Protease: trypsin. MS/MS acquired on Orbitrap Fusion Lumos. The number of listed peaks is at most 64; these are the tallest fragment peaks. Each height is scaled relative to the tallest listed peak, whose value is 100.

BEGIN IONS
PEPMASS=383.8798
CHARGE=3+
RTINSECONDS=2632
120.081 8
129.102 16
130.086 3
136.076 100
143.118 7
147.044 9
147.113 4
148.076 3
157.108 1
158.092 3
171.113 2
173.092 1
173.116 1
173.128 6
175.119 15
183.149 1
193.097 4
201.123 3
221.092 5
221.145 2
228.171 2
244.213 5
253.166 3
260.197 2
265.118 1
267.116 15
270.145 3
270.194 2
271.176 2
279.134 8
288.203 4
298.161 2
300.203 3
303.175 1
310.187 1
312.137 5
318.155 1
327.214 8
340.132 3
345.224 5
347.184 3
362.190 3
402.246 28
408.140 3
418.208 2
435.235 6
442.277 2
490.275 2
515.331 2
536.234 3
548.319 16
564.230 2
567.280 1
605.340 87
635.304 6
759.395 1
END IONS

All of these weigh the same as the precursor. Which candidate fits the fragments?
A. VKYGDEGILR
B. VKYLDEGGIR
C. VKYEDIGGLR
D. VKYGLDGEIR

The answer is C. Ion types: b and y; matched: 4 for A, 7 for B, 10 for C and 4 for D.

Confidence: high
Fragment assignments: Imm-Y at 136.076, y4 at 402.246, y1 at 175.119, y3-H2O at 327.214, b5 at 635.304, y3 at 345.224, y2 at 288.203, internal-KYED at 536.234, y1-NH3 at 158.092, internal-YED at 408.140, y5 at 515.331, b2 at 228.171, y2-NH3 at 271.176, y2-H2O at 270.194, y7 at 759.395, y3++ at 173.116, y1-H2O at 157.108, b5++ at 318.155